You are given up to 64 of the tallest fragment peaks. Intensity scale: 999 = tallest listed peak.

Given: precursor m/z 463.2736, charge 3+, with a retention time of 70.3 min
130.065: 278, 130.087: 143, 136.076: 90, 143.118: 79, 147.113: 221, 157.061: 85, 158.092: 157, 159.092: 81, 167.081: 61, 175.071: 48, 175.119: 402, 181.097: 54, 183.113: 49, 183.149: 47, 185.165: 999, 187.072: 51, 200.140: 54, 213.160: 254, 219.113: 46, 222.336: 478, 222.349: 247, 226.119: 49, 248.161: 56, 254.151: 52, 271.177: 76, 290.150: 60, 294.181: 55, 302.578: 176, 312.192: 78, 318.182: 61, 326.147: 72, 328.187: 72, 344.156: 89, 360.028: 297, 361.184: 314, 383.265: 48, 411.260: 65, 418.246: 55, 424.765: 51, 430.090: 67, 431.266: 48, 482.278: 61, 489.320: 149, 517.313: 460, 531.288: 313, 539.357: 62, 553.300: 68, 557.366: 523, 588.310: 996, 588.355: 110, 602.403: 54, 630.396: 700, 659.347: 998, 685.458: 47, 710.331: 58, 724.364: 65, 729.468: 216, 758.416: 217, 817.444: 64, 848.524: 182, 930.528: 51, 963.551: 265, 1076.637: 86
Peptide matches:
* KAAFVLVAGGLGER, probability 0.99
Precursor error: +0.5 ppm | Explained intensity: 61% | Source protein: UTP-monosaccharide-1-phosphate uridylyltransferase (KK1_009212, A0A151TSI3) | Neutral mass: 1386.799 Da
Peak annotations:
  158.092 y1-NH3
  175.119 y1
  181.097 y3^2
  183.113 b2-NH3
  185.165 internal-VL-CO
  187.072 internal-GE
  200.140 b2
  213.160 internal-VL
  219.113 internal-AF
  254.151 b3-NH3
  271.177 b3
  290.150 internal-AAF
  318.182 internal-AFV
  344.156 y3-NH3
  361.184 y3
  383.265 internal-VLVA
  418.246 b4
  431.266 internal-AFVL
  489.320 a5
  517.313 b5
  531.288 y5
  588.310 y6
  602.403 a6
  630.396 b6
  659.347 y7
  729.468 b7
  758.416 y8

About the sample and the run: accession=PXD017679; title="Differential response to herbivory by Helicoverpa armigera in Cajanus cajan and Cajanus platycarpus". The sample was obtained from Cajanus cajan. Sample details: material: leaf. Protease used: trypsin. MS/MS acquired on Q Exactive HF.